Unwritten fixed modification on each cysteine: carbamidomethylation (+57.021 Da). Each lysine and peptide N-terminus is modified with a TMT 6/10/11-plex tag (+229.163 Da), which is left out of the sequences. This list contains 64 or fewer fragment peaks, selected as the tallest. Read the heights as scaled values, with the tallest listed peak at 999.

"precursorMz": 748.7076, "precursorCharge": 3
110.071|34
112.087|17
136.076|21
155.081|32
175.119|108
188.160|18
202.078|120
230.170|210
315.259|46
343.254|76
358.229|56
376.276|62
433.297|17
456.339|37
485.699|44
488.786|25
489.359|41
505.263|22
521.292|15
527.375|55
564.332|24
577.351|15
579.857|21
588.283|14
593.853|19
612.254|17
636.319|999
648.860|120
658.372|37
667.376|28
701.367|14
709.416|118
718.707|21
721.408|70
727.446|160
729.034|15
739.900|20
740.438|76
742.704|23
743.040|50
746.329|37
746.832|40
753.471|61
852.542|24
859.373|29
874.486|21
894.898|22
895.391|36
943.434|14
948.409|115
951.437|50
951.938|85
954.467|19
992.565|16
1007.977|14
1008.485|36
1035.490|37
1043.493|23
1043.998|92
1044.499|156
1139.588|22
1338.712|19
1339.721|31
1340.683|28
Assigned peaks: y1+ +R 175.119 | y7+ 948.409 | y12++ 746.329 | y14++ +PE 859.373 | y15++ +A 894.898 | y16++ +L 951.437 | b1+ +I 343.254 | b2+ +L 456.339 | b3+ +A 527.375 | b5+ +PE 753.471 | b6+ +V 852.542 | b10++ 648.860 | a1+ 315.259 | parent-H2O+++ 742.704 | parent-NH3+++ 743.040 | Imm-H 110.071 | Imm-R-NH3 112.087 | Imm-Y 136.076 | tag ion 230.170 | y12++ iso1 746.832 | y16++ iso1 951.938
Candidate: ILAPEVIGHDHYNCAQR with a sodium ion in place of a proton (+21.982 Da) (unlocalised)
Match probability: 0.40
Close rivals: other - 0.60

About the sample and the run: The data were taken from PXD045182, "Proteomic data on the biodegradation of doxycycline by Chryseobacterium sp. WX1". Species of origin: Chryseobacterium sp. P567. Conditions of this sample: strain: WX1; material: cells; time: 24 h; medium: doxycycline degradation medium. Proteins were cut into peptides with trypsin. Precursors were fragmented using HCD; instrument: Orbitrap Exploris 480.